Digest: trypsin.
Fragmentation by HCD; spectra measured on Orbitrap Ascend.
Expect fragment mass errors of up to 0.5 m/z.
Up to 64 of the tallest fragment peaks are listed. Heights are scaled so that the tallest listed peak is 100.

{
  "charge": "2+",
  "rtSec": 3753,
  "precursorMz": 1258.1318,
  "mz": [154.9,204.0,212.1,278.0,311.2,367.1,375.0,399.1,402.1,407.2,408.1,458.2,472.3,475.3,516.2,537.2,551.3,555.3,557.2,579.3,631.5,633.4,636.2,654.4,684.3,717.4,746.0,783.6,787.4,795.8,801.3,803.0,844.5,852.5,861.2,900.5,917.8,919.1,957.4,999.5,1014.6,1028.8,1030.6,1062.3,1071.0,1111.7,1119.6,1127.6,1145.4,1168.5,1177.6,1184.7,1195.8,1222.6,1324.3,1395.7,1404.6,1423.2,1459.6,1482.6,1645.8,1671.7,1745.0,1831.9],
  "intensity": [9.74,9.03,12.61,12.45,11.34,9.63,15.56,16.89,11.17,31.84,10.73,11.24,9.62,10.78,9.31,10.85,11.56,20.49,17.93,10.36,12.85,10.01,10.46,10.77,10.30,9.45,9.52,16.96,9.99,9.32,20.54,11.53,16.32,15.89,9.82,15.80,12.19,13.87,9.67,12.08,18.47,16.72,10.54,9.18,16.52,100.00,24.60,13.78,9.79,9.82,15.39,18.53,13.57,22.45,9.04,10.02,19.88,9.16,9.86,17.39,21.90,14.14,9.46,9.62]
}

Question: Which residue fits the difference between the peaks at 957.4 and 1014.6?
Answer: That is a gap of 57.2, so it matches glycine (G) (residue mass 57.0).

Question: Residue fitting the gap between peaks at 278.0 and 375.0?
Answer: With a residue mass of 97.1, proline (P) matches the gap of 97.0.

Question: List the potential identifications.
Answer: YGGPPPDSVYSGVQPGIGTEVFVGK[+8.0142] (99%)

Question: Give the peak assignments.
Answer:
154.9	y1
212.1	y2
278.0	b3
311.2	y3
375.0	b4
458.2	y4
472.3	b5
551.3	b6-H2O
557.2	y5
684.3	b7
787.4	y7
844.5	y8
852.5	b9-H2O
957.4	y9
1014.6	y10
1071.0	y21^2+
1111.7	y11
1119.6	y22^2+
1177.6	b12
1222.6	y12-NH3
1395.7	y14
1404.6	b14
1482.6	y15
1645.8	y16
1671.7	b17
1745.0	y17
1831.9	y18

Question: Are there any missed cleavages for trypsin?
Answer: No.